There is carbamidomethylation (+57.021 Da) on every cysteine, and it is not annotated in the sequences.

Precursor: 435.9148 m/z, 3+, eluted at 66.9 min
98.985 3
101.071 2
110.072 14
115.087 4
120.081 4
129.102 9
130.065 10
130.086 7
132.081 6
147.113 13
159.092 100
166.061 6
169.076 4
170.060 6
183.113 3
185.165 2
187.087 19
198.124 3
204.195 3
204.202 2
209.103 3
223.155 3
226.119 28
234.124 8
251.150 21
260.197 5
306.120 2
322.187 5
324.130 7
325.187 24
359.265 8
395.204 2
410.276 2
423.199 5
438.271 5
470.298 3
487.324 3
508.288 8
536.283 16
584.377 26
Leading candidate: LHADVWPQVLK
How sure: secure, 99%
Monoisotopic mass: 1304.7241 Da
Precursor mass error: -1.2 ppm
Intensity explained: 79%
Bonds covered: 8 of 10
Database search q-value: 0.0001
Order not shown by the fragments: L1-H2, D4-V5
Annotated peaks: 147.11 (y1); 260.20 (y2); 359.27 (y3); 487.32 (y4); 584.38 (y5); 251.15 (b2); 322.19 (b3); 536.28 (b5); 129.10 (y1-H2O); 130.09 (y1-NH3); 470.30 (y4-NH3); 223.16 (a2); 508.29 (a5); 198.12 (internal-PQ-CO); 209.10 (internal-HA); 226.12 (internal-PQ); 324.13 (internal-HAD); 325.19 (internal-PQV); 423.20 (internal-HADV); 438.27 (internal-PQVL); 101.07 (imm(Q)); 110.07 (imm(H)); 159.09 (imm(W))

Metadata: The proteins underwent trypsin digestion. Source instrument: Q Exactive.